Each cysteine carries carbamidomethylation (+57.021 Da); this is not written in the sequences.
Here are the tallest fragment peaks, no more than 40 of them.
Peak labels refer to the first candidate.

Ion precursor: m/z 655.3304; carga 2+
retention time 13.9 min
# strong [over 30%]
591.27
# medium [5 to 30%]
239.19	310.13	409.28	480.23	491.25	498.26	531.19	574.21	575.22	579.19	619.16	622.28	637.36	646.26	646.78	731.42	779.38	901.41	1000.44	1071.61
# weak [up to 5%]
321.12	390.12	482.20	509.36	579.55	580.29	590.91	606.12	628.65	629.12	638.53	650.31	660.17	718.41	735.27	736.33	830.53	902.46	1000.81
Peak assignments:
y5+: 531.19
y6+ +E: 660.17
y7+ +A: 731.42
y8+ +V: 830.53
y9+ +A: 901.41
y10+ +V: 1000.44
y11+ +A: 1071.61
b2+ +TH: 239.19
b3+ +A: 310.13
b4+ +V: 409.28
b5+ +A: 480.23
b6+ +V: 579.19
b7+ +A: 650.31
b8+ +E: 779.38
a7+: 622.28
parent-H2O++: 646.26
y9+ iso1: 902.46
Suggested sequence: THAVAVAEGNQGR, secure
Explained intensity: 35%
Bonds covered: 7 of 12
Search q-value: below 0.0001
Taxon: Prymnesium parvum
Measured neutral mass: 1308.646 Da
Order not shown by the fragments: T1-H2, G9-R13

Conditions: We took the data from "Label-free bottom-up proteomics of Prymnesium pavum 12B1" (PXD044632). Sample species: Prymnesium parvum. Recorded for this sample: strain: 12B1; material: lyophilized cell pellet; extract: tryptic peptides (urea/SDS lysate). Digestion: trypsin. Peptides were fragmented with CID and the spectra were recorded on Orbitrap Fusion. Low-resolution MS/MS; allow 0.5 m/z on fragment masses.